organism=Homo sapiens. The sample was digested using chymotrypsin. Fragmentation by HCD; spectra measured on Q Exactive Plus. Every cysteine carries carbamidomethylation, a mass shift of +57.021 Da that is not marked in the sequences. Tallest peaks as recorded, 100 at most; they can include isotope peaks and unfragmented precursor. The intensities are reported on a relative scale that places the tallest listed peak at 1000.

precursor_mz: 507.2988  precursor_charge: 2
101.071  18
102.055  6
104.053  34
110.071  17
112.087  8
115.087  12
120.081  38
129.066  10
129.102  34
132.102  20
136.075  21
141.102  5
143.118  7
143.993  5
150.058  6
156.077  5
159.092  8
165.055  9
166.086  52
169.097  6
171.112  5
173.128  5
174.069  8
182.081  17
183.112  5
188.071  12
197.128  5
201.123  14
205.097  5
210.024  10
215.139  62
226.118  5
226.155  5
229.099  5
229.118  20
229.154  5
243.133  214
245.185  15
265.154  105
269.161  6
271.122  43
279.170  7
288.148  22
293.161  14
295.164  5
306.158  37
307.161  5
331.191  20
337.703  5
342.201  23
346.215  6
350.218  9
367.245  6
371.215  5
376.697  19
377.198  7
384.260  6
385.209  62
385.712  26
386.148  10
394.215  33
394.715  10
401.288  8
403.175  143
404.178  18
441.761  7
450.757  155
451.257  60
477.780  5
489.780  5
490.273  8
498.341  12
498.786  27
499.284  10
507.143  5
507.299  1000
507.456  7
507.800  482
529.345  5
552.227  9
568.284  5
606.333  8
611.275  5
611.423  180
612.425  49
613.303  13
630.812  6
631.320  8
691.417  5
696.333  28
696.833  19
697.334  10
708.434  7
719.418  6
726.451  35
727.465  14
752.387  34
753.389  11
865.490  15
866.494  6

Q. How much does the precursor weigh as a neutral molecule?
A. Result 1012.583 Da; calc: (m/z − 1.00728) × 2.

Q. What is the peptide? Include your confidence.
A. MRDPIRIL, near certain, 99%

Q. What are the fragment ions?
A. 507.299 -> precursor^2, 507.800 -> precursor^2 13C, 611.423 -> y5, 403.175 -> b3, 385.209 -> b6^2, 612.425 -> y5 13C, 271.122 -> b2-17, 726.451 -> y6, 752.387 -> b6-17, 104.053 -> imm(M), 498.786 -> precursor-17^2, 385.712 -> b6^2 13C, 288.148 -> b2, 132.102 -> y1, 376.697 -> b6-17^2, 404.178 -> b3 13C, 245.185 -> y2, 753.389 -> b6-17 13C, 386.148 -> b3-17, 499.284 -> precursor-17^2 13C, 401.288 -> y3, 112.087 -> imm(R-17), 708.434 -> y6-18, 377.198 -> b6-17^2 13C, 384.260 -> y3-17, 367.245 -> int(PIR)

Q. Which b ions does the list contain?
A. b2, b3 and b6.

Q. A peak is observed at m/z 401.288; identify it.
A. Peak m/z 401.288 -> y3: the last 3 residues (RIL), charge 1+.